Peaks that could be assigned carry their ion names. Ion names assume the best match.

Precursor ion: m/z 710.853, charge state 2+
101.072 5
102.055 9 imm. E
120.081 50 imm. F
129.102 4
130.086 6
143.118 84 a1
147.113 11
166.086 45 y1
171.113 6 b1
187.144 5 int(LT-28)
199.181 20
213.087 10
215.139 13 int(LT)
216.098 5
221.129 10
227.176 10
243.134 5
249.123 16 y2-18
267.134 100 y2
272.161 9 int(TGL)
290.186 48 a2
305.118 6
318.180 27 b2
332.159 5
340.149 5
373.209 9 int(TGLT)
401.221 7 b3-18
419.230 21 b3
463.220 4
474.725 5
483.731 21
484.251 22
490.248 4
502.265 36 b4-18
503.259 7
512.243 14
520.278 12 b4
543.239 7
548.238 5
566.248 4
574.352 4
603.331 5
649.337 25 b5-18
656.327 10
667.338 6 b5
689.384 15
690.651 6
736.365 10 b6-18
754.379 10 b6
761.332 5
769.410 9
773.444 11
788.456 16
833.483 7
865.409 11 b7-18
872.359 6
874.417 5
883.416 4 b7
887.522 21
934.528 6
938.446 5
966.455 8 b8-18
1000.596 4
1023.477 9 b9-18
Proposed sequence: (+57.02)-IFTTFSETGLTF, 85%
Share of listed intensity explained: 64% | Bonds covered: 9 of 11 | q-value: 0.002 | Source protein: glutamate dehydrogenase [NAD(P)(+)] (PSYICH_LOCUS13718, A0A9P0D849) | Location: 542-553

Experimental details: The sample is from Psylliodes chrysocephalus. Sample details: material: whole body, adult females (pool of 4). enzyme=trypsin. Spectra were acquired by HCD fragmentation; the instrument was Q Exactive.